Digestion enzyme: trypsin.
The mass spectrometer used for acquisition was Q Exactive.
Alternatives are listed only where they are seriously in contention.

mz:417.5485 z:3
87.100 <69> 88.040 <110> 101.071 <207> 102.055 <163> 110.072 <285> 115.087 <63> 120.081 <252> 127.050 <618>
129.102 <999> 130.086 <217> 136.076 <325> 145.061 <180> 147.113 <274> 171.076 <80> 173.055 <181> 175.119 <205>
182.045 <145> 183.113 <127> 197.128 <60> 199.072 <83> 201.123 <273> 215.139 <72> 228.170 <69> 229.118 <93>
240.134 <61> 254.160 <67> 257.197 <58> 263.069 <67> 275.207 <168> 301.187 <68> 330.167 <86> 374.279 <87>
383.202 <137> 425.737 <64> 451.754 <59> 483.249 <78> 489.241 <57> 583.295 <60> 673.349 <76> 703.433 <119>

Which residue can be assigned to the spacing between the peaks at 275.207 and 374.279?
Measured gap 99.072 versus residue mass 99.068: a match to valine (V).

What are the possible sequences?
GDLDM[+15.9949]SEIVKK, almost certain, 99%

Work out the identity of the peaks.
{"147.113": "y1", "275.207": "y2", "374.279": "y3", "703.433": "y6", "425.737": "y7(2+)", "483.249": "y8(2+)", "173.055": "b2", "129.102": "y1-H2O", "130.086": "y1-NH3", "257.197": "y2-H2O", "145.061": "a2", "330.167": "internal SEI", "88.040": "D immonium", "102.055": "E immonium"}

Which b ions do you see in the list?
b2.